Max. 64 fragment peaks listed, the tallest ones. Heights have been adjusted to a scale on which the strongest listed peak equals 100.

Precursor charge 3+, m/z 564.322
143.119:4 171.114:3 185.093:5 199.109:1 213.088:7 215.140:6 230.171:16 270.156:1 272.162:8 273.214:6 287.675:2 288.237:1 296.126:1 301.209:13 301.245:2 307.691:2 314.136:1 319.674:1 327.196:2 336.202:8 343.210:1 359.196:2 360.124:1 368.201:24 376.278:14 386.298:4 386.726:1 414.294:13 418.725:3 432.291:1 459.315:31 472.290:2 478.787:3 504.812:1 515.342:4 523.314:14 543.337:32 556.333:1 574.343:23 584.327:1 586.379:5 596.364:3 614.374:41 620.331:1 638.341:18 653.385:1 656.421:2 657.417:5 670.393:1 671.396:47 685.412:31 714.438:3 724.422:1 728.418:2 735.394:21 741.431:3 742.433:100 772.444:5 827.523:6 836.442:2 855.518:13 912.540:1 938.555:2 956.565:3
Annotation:
- y1 +K[+229.1629], 376.28
- y2 +M[+15.9949], 523.31
- y3 +D, 638.34
- y3^2+, 319.67
- y4 +P, 735.39
- y4^2+, 368.20
- y5 +T, 836.44
- y5^2+, 418.73
- b1 +[+229.1629]-A, 301.21
- b2 +I, 414.29
- b3 +E, 543.34
- b4 +A, 614.37
- b5 +A, 685.41
- b6 +G, 742.43
- b7 +I, 855.52
- b8 +T, 956.57
- y2-CH4SO, 459.32
- y3-CH4SO, 574.34
- y3-H2O, 620.33
- y3-CH4SO^2+, 287.68
- y4-CH4SO, 671.40
- y4-CH4SO^2+, 336.20
- y4-H2O^2+, 359.20
- y5-CH4SO, 772.44
- y5-CH4SO^2+, 386.73
- b4-H2O, 596.36
- b6-H2O, 724.42
- b8-H2O, 938.56
- a1, 273.21
- a2, 386.30
- a3, 515.34
- a4, 586.38
- a5, 657.42
- a6, 714.44
- a7, 827.52
- int GI-CO, 143.12
- int GI, 171.11
- int PD-CO, 185.09
- int TP, 199.11
- int PD, 213.09
- int IT, 215.14
- int GIT, 272.16
- int TPD-H2O, 296.13
- int TPD, 314.14
- int PDM[+15.9949], 360.12
- tag ion, 230.17
Matches: {"[+229.1629]-AIEAAGITPDM[+15.9949]K[+229.1629]": "99%"}
Share of listed intensity explained: 95% | Bonds covered: 11 of 11 | Protein match: Extracellular ligand-binding receptor (Dhaf_4926, B8G0I4) | Protein positions: 334-345 | Organism: Desulfitobacterium hafniense | Measured neutral mass: 1689.944 Da | Residues whose order the peaks leave open: none

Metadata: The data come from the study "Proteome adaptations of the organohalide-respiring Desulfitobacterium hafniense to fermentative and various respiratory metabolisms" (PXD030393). Sample: Desulfitobacterium hafniense DCB-2. Recorded for this sample: strain: DCB-2; material: cells; extract: OFF-Gel peptide fraction; fraction: 01. Enzymatic digestion was performed using trypsin. Peptides were fragmented with HCD and the spectra were recorded on Orbitrap Fusion Lumos.